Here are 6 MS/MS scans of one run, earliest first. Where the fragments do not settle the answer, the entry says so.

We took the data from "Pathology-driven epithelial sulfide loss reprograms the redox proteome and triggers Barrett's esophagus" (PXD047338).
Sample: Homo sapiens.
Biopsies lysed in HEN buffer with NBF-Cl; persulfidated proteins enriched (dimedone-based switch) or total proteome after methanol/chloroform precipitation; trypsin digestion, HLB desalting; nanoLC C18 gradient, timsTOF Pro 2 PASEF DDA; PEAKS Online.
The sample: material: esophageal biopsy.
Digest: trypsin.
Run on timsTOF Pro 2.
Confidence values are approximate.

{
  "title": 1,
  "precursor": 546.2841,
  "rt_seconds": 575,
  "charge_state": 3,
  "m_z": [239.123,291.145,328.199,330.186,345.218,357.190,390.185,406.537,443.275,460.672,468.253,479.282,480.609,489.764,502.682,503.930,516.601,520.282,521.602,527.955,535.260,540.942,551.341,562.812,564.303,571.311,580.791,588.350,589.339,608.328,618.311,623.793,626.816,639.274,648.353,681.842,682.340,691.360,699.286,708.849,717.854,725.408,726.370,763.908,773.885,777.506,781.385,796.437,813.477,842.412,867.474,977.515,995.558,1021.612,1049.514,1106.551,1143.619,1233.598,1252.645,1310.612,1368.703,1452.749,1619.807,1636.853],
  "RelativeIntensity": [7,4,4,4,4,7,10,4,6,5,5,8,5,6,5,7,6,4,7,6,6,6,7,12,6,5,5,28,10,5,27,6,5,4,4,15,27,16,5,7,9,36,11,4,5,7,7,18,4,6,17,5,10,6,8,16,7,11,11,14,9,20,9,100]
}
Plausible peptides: {"GKAQQEQAAHQASLR(+14.02)": "very likely, 85%", "something unlisted": "long shot, 15%"}
Modified residues: methylation on R15
Precursor mass error: -8.3 ppm
Share of listed intensity explained: 54%
Bond coverage: 7 of 14
Neutral mass: 1635.830 Da
Peak identities:
int. KAQ	328.199
y9-NH3(2+)	489.764
y5-NH3	571.311
y5	588.350
y11-NH3(2+)	618.311
y11(2+)	626.816
y12-H2O(2+)	681.842
y12-NH3(2+)	682.340
y13-NH3(2+)	717.854
y6	725.408
y13(2+)	726.370
y7	796.437
y8	867.474
y9-H2O	977.515
y9	995.558
b10	1049.514
y10-H2O	1106.551
y11	1252.645
parent	1636.853

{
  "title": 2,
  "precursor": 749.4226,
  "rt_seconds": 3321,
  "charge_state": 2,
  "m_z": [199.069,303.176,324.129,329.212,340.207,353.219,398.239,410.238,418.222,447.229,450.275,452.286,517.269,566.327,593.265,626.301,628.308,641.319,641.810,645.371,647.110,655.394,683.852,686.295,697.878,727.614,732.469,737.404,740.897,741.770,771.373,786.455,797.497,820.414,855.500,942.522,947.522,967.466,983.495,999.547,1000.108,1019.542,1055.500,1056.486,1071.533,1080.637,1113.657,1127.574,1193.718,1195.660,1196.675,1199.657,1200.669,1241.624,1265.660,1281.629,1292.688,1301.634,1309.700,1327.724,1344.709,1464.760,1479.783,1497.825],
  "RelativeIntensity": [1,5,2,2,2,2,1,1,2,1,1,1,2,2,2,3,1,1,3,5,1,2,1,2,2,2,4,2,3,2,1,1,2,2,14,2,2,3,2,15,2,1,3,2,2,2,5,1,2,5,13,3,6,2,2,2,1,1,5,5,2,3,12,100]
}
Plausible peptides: {"GIQSLGSPIKVN(+0.98)QR": "near certain, 99%"}
Modified residues: deamidation on N12
Precursor mass error: -0.3 ppm
Share of listed intensity explained: 59%
Bond coverage: 9 of 13
Neutral mass: 1496.831 Da
Peak identities:
y2	303.176
y4	517.269
b7-NH3	626.301
y5	645.371
parent-NH3(2+)	740.897
y7	855.500
y8	942.522
y9	999.547
b11	1080.637
b12	1195.660
y11	1199.657
y12-H2O	1309.700
y12	1327.724
parent	1497.825

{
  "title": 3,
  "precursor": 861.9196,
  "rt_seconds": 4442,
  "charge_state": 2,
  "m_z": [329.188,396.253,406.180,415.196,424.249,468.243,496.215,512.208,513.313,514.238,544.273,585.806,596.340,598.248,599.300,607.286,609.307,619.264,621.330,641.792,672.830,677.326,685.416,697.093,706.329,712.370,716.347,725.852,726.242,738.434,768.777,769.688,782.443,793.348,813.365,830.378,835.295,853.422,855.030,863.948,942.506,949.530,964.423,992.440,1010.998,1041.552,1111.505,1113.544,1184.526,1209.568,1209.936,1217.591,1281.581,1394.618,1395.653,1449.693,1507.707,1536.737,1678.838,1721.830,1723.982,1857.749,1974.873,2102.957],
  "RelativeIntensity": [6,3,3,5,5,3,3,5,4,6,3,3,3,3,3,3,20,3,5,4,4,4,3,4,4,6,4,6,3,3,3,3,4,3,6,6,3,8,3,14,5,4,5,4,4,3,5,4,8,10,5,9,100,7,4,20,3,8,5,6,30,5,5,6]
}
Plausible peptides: {"AVASLPPEQM(+31.99)FELMK": "long shot, 15%", "AVASLPPEQMFELM(+31.99)K": "long shot, 5%", "something unlisted": "likely, 80%"}
Neutral mass: 1721.825 Da
Peak identities for the leading candidate:
b4	329.188
b5-H2O	424.249
y6-NH3	813.365
y6	830.378
parent-NH3(2+)	853.422
y9	1184.526
y10	1281.581

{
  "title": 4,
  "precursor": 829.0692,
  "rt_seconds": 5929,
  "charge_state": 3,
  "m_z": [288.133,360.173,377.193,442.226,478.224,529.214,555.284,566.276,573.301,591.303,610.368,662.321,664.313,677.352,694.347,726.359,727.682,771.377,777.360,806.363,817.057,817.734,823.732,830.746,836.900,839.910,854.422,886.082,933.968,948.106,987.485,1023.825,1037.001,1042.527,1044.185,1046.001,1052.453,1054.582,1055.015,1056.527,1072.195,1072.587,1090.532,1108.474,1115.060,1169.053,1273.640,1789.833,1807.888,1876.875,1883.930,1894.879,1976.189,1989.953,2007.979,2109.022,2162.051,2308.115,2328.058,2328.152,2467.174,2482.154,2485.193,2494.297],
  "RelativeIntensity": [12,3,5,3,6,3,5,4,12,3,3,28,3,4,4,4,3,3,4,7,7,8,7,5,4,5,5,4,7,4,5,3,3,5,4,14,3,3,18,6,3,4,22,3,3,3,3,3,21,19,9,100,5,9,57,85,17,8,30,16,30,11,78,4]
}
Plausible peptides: unassigned
Neutral mass: 2484.186 Da

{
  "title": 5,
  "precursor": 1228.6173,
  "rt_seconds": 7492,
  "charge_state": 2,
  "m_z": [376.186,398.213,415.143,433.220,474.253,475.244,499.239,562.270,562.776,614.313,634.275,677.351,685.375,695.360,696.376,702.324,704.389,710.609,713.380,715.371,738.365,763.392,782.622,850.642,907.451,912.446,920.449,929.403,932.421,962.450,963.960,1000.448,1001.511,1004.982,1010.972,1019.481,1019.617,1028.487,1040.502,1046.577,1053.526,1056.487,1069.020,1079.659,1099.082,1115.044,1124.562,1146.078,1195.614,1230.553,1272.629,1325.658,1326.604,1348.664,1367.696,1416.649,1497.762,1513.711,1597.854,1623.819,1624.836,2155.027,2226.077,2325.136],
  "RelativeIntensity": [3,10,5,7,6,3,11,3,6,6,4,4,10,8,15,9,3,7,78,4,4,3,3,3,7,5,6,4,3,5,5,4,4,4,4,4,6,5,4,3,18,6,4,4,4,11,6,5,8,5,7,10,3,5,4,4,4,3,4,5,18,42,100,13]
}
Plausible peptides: {"TGPAATTLPDGAAAESLVESSEVAVI": "very likely, 90%"}
Modified residues: none
Precursor mass error: -5.3 ppm
Share of listed intensity explained: 49%
Bond coverage: 9 of 25
Neutral mass: 2455.220 Da
Peptide ends: one end was not made by the enzyme
Peak identities:
b8-H2O	695.360
y7	704.389
b8	713.380
b10-H2O	907.451
b12	1053.526
b13	1124.562
b14	1195.614
b18	1623.819
b23	2155.027
b24	2226.077
b25	2325.136

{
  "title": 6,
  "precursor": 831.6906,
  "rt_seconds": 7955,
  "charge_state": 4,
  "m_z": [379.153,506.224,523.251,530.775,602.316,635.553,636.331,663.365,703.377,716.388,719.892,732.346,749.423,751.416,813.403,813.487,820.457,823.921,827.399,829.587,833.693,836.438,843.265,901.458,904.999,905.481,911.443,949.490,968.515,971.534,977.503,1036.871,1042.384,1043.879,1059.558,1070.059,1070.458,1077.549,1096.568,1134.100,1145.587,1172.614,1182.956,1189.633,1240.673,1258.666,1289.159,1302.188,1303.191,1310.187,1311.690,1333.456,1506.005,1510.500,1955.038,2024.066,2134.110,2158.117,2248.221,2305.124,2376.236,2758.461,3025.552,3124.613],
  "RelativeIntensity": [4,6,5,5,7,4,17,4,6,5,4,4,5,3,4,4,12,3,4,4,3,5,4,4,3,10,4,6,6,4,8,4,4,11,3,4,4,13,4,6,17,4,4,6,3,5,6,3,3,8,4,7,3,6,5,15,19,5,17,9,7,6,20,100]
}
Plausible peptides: {"FLTEVEKNATALYHVEAFKTGPEMQNILK selected as M+2": "toss-up, 60%", "something unlisted": "toss-up, 40%"}
Neutral mass: 3322.733 Da (M+2 peak)
Peak identities:
y12(2+)	703.377
y18(2+)	1059.558
b19(2+)	1096.568
y20(2+)	1145.587
y21-NH3(2+)	1172.614
y11-H2O	1240.673
y11	1258.666
y23(2+)	1302.188